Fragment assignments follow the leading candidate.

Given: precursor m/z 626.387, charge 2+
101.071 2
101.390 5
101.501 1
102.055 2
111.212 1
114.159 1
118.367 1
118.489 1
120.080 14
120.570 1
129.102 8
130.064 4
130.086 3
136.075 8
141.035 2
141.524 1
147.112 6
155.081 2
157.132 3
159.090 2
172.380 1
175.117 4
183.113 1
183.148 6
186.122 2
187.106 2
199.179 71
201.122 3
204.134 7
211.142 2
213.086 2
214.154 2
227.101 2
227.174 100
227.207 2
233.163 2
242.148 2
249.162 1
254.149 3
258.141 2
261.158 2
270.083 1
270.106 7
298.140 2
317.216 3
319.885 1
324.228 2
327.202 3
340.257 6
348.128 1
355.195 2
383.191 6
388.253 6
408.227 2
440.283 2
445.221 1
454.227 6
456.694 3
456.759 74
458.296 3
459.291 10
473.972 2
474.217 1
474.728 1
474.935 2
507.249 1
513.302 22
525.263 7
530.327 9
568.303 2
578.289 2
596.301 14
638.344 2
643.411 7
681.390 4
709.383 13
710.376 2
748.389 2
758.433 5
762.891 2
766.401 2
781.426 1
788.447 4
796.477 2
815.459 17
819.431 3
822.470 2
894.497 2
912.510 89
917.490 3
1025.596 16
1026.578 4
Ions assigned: y1 +K 147.112 | y2 +G 204.134 | y3 +L 317.216 | y4 +A 388.253 | y5 +A 459.291 | y6 +A 530.327 | y7 +L 643.411 | y8 +D 758.433 | y9 +G 815.459 | y10 +P 912.510 | y10++ 456.759 | y11 +L 1025.596 | y11++ 513.302 | b2 +LI 227.174 | b3 +L 340.257 | y1-H2O 129.102 | y1-NH3 130.086 | y2-H2O 186.122 | y2-NH3 187.106 | y10-H2O 894.497 | a2 199.179 | internal-PG 155.081 | internal-LP-CO 183.148 | internal-LP 211.142 | internal-ALG 242.148 | internal-PGD 270.106 | internal-ILP 324.228 | internal-LAAA 327.202 | internal-LPGD 383.191 | internal-PGDLA 454.227 | internal-PGDLAA 525.263
Assignment: LILPGDLAAALGK
Estimated confidence: 99%
Next best: nothing close
Mods: none | Elemental formula: C58H102N14O16 | Bond coverage: 11 of 12 | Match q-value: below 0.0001 | Stretches of unproven order: none

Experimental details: The specimen is from Marchantia polymorpha. Protein digestion was performed with trypsin. The mass spectrometer used was Q Exactive Plus, with HCD as the fragmentation method.